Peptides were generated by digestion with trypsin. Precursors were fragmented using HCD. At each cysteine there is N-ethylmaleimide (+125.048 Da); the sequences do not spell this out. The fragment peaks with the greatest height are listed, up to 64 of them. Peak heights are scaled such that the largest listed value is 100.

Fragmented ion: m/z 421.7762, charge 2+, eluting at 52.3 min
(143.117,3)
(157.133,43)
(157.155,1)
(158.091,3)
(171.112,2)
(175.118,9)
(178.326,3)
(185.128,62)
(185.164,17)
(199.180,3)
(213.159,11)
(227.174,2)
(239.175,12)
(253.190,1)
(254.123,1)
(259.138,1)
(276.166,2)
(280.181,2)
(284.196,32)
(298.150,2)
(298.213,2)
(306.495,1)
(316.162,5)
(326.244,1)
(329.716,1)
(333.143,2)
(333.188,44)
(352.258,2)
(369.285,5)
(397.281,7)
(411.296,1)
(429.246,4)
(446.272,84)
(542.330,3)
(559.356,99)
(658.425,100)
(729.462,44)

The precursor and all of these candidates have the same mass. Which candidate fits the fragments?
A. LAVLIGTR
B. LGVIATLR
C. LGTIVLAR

(A)
Number of matched b and y ions: 12 for A, 3 for B and 3 for C.

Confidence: confident, 99%
Fragment assignments:
175.118  y1
276.166  y2
333.188  y3
446.272  y4
559.356  y5
280.181  y5++
658.425  y6
329.716  y6++
729.462  y7
185.128  b2
284.196  b3
397.281  b4
158.091  y1-NH3
259.138  y2-NH3
316.162  y3-NH3
429.246  y4-NH3
542.330  y5-NH3
157.133  a2
369.285  a4
143.117  internal AV-CO
171.112  internal AV
185.164  internal VL-CO
199.180  internal LI-CO
213.159  internal VL
227.174  internal LI
326.244  internal VLI